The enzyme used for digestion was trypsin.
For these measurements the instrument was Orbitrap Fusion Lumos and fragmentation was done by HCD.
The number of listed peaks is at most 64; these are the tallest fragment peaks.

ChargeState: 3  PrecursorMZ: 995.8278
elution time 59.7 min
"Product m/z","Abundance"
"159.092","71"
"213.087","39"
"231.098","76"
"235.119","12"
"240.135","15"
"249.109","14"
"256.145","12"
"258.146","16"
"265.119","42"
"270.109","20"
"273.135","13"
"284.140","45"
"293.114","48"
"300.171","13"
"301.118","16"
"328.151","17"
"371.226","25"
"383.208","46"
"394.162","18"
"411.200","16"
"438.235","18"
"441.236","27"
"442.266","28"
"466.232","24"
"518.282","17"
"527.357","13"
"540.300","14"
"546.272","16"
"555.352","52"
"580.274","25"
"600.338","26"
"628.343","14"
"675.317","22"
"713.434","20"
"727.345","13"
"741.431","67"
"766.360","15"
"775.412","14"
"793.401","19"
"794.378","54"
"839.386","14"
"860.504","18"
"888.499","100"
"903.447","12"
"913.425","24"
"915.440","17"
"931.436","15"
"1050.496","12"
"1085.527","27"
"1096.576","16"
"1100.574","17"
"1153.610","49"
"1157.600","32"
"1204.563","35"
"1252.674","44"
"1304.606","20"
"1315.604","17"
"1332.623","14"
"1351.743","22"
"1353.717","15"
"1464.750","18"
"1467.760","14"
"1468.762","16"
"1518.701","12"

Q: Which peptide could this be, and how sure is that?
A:
#1 KEIALWFPDGPVNWQSSVHPWVYET (confidence 0.99)

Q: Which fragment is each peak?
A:
m/z 249.109: y2
m/z 794.378: y6
m/z 931.436: y7
m/z 1204.563: y10
m/z 1332.623: y11
m/z 1518.701: y12
m/z 258.146: b2
m/z 371.226: b3
m/z 442.266: b4
m/z 555.352: b5
m/z 741.431: b6
m/z 888.499: b7
m/z 1100.574: b9
m/z 1157.600: b10
m/z 1353.717: b12
m/z 1467.760: b13
m/z 231.098: y2-18
m/z 394.162: y3-18
m/z 913.425: y7-18
m/z 1315.604: y11-17
m/z 240.135: b2-18
m/z 527.357: a5
m/z 713.434: a6
m/z 860.504: a7
m/z 213.087: internal PD
m/z 235.119: internal HP
m/z 256.145: internal PW-28
m/z 265.119: internal YE-28
m/z 270.109: internal PDG
m/z 284.140: internal PW
m/z 293.114: internal YE
m/z 300.171: internal LW
m/z 383.208: internal PWV
m/z 411.200: internal SSVH
m/z 466.232: internal PDGPV
m/z 546.272: internal PWVY
m/z 580.274: internal PDGPVN
m/z 675.317: internal PWVYE
m/z 159.092: immonium W
m/z 1468.762: b13 M+1

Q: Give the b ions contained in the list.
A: b2, b3, b4, b5, b6, b7, b9, b10, b12 and b13.

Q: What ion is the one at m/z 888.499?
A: It is b7 at m/z 888.499: the first 7 residues (KEIALWF), charge 1+.